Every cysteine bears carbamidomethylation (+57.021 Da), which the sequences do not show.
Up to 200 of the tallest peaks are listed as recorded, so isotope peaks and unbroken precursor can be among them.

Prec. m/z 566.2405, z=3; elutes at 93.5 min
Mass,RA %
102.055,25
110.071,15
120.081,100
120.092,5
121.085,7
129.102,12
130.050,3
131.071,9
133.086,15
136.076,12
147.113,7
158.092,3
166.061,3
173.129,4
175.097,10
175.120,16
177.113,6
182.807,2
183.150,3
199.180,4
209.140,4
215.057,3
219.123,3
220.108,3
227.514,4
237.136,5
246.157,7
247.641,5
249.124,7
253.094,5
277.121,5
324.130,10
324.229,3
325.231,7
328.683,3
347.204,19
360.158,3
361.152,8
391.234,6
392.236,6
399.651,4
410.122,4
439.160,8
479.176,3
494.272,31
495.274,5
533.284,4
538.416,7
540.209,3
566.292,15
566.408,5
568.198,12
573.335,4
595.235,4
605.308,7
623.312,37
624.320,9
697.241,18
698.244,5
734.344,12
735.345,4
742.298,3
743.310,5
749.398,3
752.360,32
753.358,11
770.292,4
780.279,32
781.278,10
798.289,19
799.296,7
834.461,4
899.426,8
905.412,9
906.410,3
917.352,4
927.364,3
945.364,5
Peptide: DAHDEETFEEFTAR [confident, 99%]
Bond coverage: 11 of 13
Protein match: Cytochrome c oxidase subunit 6, mitochondrial (COX6, P00427)
Location: 42-55
Organism: Saccharomyces cerevisiae
Measured neutral mass: 1695.700 Da
Termini: one end was not made by the enzyme
Stretches of unproven order: D1-H3
Fragment assignments: 120.081 = Imm-F, 623.312 = y5, 780.279 = b7-H2O, 752.360 = y6, 494.272 = y4, 102.055 = Imm-E, 798.289 = b7, 347.204 = y3, 697.241 = b6, 175.120 = y1, 110.071 = Imm-H, 734.344 = y6-H2O, 568.198 = b5, 753.358 = y6 iso1, 781.278 = b7-H2O iso1, 324.130 = b3, 624.320 = y5 iso1, 439.160 = b4, 899.426 = y7, 605.308 = y5-H2O, 249.124 = TF internal, 121.085 = Imm-F iso1, 799.296 = b7 iso1, 246.157 = y2, 945.364 = b8, 495.274 = y4 iso1, 247.641 = y4^2, 253.094 = HD internal, 698.244 = b6 iso1, 277.121 = FE internal, 770.292 = a7, 735.345 = y6-H2O iso1, 399.651 = b7^2, 927.364 = b8-H2O, 540.209 = a5, 158.092 = y1-NH3

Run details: The analysed material came from Saccharomyces cerevisiae. The study asks how assembly of respiratory complex IV and ATP synthase (complex V) is coordinated in yeast mitochondria, identifying the protein Mra1 as a brake on complex IV assembly. Mitochondria from wild-type and knockout yeast were analysed by complexome profiling (blue-native gel slices) and by differential label-free proteomics of triplicate mitochondrial preparations. Recorded for this sample: material: mitochondria. The protease here was trypsin. Run on Orbitrap Exploris 480.